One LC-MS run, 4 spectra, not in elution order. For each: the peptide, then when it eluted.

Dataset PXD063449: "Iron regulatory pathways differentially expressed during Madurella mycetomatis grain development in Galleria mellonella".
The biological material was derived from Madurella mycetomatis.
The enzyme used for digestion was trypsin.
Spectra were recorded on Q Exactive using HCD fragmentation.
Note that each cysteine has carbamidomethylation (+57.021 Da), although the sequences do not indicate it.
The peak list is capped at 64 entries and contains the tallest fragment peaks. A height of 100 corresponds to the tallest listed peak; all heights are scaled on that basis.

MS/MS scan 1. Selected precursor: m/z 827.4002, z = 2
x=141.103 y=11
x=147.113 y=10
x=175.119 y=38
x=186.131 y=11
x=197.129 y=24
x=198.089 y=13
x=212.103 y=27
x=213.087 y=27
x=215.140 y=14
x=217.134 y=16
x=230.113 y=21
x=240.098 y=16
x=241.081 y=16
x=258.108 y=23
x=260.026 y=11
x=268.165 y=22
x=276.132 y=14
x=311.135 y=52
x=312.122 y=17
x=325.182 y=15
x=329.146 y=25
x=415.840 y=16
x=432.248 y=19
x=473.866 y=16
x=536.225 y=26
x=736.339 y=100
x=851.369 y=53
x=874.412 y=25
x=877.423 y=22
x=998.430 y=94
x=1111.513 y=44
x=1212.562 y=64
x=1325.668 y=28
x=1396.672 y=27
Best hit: QEALTLFDSICNSR - high
Peaks accounted for:
x=141.103 y=11 [unknown]
x=147.113 y=10 [unknown]
x=175.119 y=38 [y1+]
x=186.131 y=11 [unknown]
x=197.129 y=24 [internal LT-H2O]
x=198.089 y=13 [unknown]
x=212.103 y=27 [unknown]
x=213.087 y=27 [unknown]
x=215.140 y=14 [internal LT]
x=217.134 y=16 [unknown]
x=230.113 y=21 [a2+]
x=240.098 y=16 [b2-H2O+]
x=241.081 y=16 [b2-NH3+]
x=258.108 y=23 [b2+]
x=260.026 y=11 [unknown]
x=268.165 y=22 [unknown]
x=276.132 y=14 [unknown]
x=311.135 y=52 [b3-H2O+]
x=312.122 y=17 [b3-NH3+]
x=325.182 y=15 [unknown]
x=329.146 y=25 [b3+]
x=415.840 y=16 [unknown]
x=432.248 y=19 [unknown]
x=473.866 y=16 [unknown]
x=536.225 y=26 [y4+]
x=736.339 y=100 [y6+]
x=851.369 y=53 [y7+]
x=874.412 y=25 [unknown]
x=877.423 y=22 [unknown]
x=998.430 y=94 [y8+]
x=1111.513 y=44 [y9+]
x=1212.562 y=64 [y10+]
x=1325.668 y=28 [y11+]
x=1396.672 y=27 [y12+]
Eluted at 63.6 min

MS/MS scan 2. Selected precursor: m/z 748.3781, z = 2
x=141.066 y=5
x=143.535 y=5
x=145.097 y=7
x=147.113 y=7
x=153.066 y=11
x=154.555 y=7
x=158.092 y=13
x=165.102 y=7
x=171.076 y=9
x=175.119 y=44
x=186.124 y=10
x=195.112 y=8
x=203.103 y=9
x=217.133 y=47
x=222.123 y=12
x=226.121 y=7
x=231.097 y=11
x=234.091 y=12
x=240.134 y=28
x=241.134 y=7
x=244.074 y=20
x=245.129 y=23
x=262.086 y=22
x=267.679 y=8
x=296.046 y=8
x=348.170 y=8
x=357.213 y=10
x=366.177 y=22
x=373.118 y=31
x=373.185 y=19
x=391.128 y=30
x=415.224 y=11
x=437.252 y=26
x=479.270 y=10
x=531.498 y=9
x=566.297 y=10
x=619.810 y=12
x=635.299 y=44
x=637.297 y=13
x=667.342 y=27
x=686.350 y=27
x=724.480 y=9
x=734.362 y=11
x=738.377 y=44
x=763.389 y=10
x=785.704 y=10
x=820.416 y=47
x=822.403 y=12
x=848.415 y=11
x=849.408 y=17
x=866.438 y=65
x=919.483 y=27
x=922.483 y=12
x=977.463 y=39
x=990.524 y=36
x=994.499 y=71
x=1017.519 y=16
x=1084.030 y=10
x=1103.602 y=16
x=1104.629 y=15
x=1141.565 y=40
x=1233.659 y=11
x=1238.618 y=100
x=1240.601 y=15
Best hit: EKPFQQATEYVR - high
Peaks accounted for:
x=141.066 y=5 [unknown]
x=143.535 y=5 [unknown]
x=145.097 y=7 [unknown]
x=147.113 y=7 [unknown]
x=153.066 y=11 [unknown]
x=154.555 y=7 [unknown]
x=158.092 y=13 [y1-NH3+]
x=165.102 y=7 [unknown]
x=171.076 y=9 [unknown]
x=175.119 y=44 [y1+]
x=186.124 y=10 [unknown]
x=195.112 y=8 [unknown]
x=203.103 y=9 [internal TE-CO]
x=217.133 y=47 [internal PF-CO]
x=222.123 y=12 [unknown]
x=226.121 y=7 [unknown]
x=231.097 y=11 [internal TE]
x=234.091 y=12 [unknown]
x=240.134 y=28 [b2-H2O+]
x=241.134 y=7 [unknown]
x=244.074 y=20 [unknown]
x=245.129 y=23 [internal PF]
x=262.086 y=22 [unknown]
x=267.679 y=8 [unknown]
x=296.046 y=8 [unknown]
x=348.170 y=8 [unknown]
x=357.213 y=10 [unknown]
x=366.177 y=22 [unknown]
x=373.118 y=31 [unknown]
x=373.185 y=19 [internal PFQ]
x=391.128 y=30 [unknown]
x=415.224 y=11 [unknown]
x=437.252 y=26 [y3+]
x=479.270 y=10 [unknown]
x=531.498 y=9 [unknown]
x=566.297 y=10 [y4+]
x=619.810 y=12 [y10++]
x=635.299 y=44 [unknown]
x=637.297 y=13 [unknown]
x=667.342 y=27 [y5+]
x=686.350 y=27 [unknown]
x=724.480 y=9 [unknown]
x=734.362 y=11 [unknown]
x=738.377 y=44 [y6+]
x=763.389 y=10 [unknown]
x=785.704 y=10 [unknown]
x=820.416 y=47 [unknown]
x=822.403 y=12 [unknown]
x=848.415 y=11 [unknown]
x=849.408 y=17 [y7-NH3+]
x=866.438 y=65 [y7+]
x=919.483 y=27 [unknown]
x=922.483 y=12 [unknown]
x=977.463 y=39 [y8-NH3+]
x=990.524 y=36 [unknown]
x=994.499 y=71 [y8+]
x=1017.519 y=16 [unknown]
x=1084.030 y=10 [unknown]
x=1103.602 y=16 [unknown]
x=1104.629 y=15 [unknown]
x=1141.565 y=40 [y9+]
x=1233.659 y=11 [unknown]
x=1238.618 y=100 [y10+]
x=1240.601 y=15 [unknown]
Eluted at 27.4 min

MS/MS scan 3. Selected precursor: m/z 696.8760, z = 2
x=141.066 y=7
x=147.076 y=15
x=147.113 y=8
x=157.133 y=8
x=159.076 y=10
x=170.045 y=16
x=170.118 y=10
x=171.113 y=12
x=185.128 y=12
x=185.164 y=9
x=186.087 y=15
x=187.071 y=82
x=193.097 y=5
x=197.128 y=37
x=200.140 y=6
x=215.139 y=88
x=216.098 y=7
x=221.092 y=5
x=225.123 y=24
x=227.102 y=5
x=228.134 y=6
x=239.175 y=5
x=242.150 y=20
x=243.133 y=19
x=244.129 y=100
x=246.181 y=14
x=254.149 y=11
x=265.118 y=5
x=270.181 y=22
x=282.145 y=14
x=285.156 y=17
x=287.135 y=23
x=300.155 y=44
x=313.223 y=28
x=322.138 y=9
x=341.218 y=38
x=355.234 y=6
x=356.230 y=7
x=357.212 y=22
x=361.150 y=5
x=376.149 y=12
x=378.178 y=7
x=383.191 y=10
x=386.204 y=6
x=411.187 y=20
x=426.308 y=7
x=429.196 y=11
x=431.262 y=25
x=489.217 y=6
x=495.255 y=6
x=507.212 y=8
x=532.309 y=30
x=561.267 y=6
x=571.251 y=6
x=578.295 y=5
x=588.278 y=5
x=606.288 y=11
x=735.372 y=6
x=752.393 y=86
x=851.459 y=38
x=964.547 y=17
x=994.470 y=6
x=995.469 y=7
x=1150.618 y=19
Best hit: EIGELVGYTGQVK - fairly high
Peaks accounted for:
x=141.066 y=7 [internal TG-H2O]
x=147.076 y=15 [unknown]
x=147.113 y=8 [y1+]
x=157.133 y=8 [unknown]
x=159.076 y=10 [internal TG]
x=170.045 y=16 [unknown]
x=170.118 y=10 [unknown]
x=171.113 y=12 [internal IG]
x=185.128 y=12 [unknown]
x=185.164 y=9 [unknown]
x=186.087 y=15 [internal GQ]
x=187.071 y=82 [internal GE]
x=193.097 y=5 [internal GY-CO]
x=197.128 y=37 [unknown]
x=200.140 y=6 [internal QV-CO]
x=215.139 y=88 [a2+]
x=216.098 y=7 [unknown]
x=221.092 y=5 [internal GY]
x=225.123 y=24 [b2-H2O+]
x=227.102 y=5 [unknown]
x=228.134 y=6 [internal QV]
x=239.175 y=5 [unknown]
x=242.150 y=20 [unknown]
x=243.133 y=19 [b2+]
x=244.129 y=100 [unknown]
x=246.181 y=14 [y2+]
x=254.149 y=11 [unknown]
x=265.118 y=5 [internal YT]
x=270.181 y=22 [internal LVG]
x=282.145 y=14 [b3-H2O+]
x=285.156 y=17 [internal GQV]
x=287.135 y=23 [internal TGQ]
x=300.155 y=44 [b3+]
x=313.223 y=28 [unknown]
x=322.138 y=9 [internal GYT]
x=341.218 y=38 [unknown]
x=355.234 y=6 [unknown]
x=356.230 y=7 [y3-H2O+]
x=357.212 y=22 [y3-NH3+]
x=361.150 y=5 [unknown]
x=376.149 y=12 [unknown]
x=378.178 y=7 [unknown]
x=383.191 y=10 [unknown]
x=386.204 y=6 [internal TGQV]
x=411.187 y=20 [b4-H2O+]
x=426.308 y=7 [unknown]
x=429.196 y=11 [b4+]
x=431.262 y=25 [y4+]
x=489.217 y=6 [unknown]
x=495.255 y=6 [unknown]
x=507.212 y=8 [unknown]
x=532.309 y=30 [y5+]
x=561.267 y=6 [unknown]
x=571.251 y=6 [unknown]
x=578.295 y=5 [unknown]
x=588.278 y=5 [unknown]
x=606.288 y=11 [unknown]
x=735.372 y=6 [y7-NH3+]
x=752.393 y=86 [y7+]
x=851.459 y=38 [y8+]
x=964.547 y=17 [y9+]
x=994.470 y=6 [unknown]
x=995.469 y=7 [unknown]
x=1150.618 y=19 [y11+]
Eluted at 44.7 min

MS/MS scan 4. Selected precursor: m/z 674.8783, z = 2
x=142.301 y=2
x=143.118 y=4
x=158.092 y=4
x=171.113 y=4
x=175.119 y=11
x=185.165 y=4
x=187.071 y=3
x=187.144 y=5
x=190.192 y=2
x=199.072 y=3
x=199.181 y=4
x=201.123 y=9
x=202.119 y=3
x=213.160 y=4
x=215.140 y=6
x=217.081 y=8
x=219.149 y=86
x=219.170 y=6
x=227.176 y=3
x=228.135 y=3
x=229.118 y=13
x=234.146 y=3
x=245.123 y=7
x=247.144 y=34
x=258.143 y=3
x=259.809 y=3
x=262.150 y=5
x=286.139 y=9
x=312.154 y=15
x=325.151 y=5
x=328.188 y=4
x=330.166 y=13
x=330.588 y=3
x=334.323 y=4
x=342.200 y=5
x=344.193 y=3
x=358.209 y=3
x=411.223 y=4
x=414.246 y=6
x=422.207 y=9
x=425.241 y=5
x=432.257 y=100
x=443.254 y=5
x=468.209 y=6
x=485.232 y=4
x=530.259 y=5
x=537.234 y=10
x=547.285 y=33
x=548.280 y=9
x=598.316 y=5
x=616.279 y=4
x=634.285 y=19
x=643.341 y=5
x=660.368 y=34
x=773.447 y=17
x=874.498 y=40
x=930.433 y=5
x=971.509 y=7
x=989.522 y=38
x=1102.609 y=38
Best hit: FVIDTLIN(deam)GLSR - high
Peaks accounted for:
x=142.301 y=2 [unknown]
x=143.118 y=4 [internal GL-CO]
x=158.092 y=4 [y1-NH3+]
x=171.113 y=4 [internal GL]
x=175.119 y=11 [y1+]
x=185.165 y=4 [internal VI-CO]
x=187.071 y=3 [unknown]
x=187.144 y=5 [internal TL-CO]
x=190.192 y=2 [unknown]
x=199.072 y=3 [internal DT-H2O]
x=199.181 y=4 [internal LI-CO]
x=201.123 y=9 [internal LS]
x=202.119 y=3 [unknown]
x=213.160 y=4 [internal VI]
x=215.140 y=6 [internal TL]
x=217.081 y=8 [internal DT]
x=219.149 y=86 [a2+]
x=219.170 y=6 [unknown]
x=227.176 y=3 [internal LI]
x=228.135 y=3 [unknown]
x=229.118 y=13 [internal ID]
x=234.146 y=3 [unknown]
x=245.123 y=7 [y2-NH3+]
x=247.144 y=34 [b2+]
x=258.143 y=3 [internal GLS]
x=259.809 y=3 [unknown]
x=262.150 y=5 [y2+]
x=286.139 y=9 [internal IN(deam)G]
x=312.154 y=15 [internal IDT-H2O]
x=325.151 y=5 [unknown]
x=328.188 y=4 [internal VID]
x=330.166 y=13 [internal IDT]
x=330.588 y=3 [unknown]
x=334.323 y=4 [unknown]
x=342.200 y=5 [internal LIN(deam)]
x=344.193 y=3 [unknown]
x=358.209 y=3 [y3-NH3+]
x=411.223 y=4 [unknown]
x=414.246 y=6 [y4-H2O+]
x=422.207 y=9 [unknown]
x=425.241 y=5 [unknown]
x=432.257 y=100 [y4+]
x=443.254 y=5 [unknown]
x=468.209 y=6 [unknown]
x=485.232 y=4 [unknown]
x=530.259 y=5 [y5-NH3+]
x=537.234 y=10 [unknown]
x=547.285 y=33 [y5+]
x=548.280 y=9 [unknown]
x=598.316 y=5 [unknown]
x=616.279 y=4 [unknown]
x=634.285 y=19 [unknown]
x=643.341 y=5 [y6-NH3+]
x=660.368 y=34 [y6+]
x=773.447 y=17 [y7+]
x=874.498 y=40 [y8+]
x=930.433 y=5 [unknown]
x=971.509 y=7 [y9-H2O+]
x=989.522 y=38 [y9+]
x=1102.609 y=38 [y10+]
Eluted at 82.8 min